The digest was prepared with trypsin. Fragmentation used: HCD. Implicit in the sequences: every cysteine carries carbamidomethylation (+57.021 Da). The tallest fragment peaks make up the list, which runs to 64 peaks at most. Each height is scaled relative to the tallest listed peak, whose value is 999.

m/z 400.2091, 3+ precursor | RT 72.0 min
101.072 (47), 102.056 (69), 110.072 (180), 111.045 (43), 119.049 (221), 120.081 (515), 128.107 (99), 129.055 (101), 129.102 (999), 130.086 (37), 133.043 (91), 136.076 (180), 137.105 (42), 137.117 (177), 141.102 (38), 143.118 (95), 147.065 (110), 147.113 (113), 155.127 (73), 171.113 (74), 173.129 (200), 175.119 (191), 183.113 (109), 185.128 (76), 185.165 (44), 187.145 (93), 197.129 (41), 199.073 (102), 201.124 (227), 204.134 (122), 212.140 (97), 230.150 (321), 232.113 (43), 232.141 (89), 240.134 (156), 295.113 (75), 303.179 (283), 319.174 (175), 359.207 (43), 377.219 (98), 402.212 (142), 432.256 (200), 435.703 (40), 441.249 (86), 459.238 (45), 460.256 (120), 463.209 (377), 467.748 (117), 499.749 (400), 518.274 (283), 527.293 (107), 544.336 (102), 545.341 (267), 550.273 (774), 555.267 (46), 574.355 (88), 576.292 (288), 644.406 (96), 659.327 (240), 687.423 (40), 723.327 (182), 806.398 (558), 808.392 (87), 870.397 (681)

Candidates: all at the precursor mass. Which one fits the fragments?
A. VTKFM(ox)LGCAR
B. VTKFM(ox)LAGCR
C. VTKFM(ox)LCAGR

The answer is VTKFM(ox)LCAGR, option C.

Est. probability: 0.99
Peak annotations:
m/z 175.12: y1
m/z 232.14: y2
m/z 303.18: y3
m/z 463.21: y4
m/z 576.29: y5
m/z 723.33: y6
m/z 870.40: y7
m/z 435.70: y7++
m/z 499.75: y8++
m/z 550.27: y9++
m/z 201.12: b2
m/z 659.33: y6-CH4SO
m/z 806.40: y7-CH4SO
m/z 467.75: y8-CH4SO++
m/z 518.27: y9-CH4SO++
m/z 183.11: b2-H2O
m/z 173.13: a2
m/z 359.21: internal TKF-H2O
m/z 377.22: internal TKF
m/z 120.08: imm F
m/z 133.04: imm C(cam)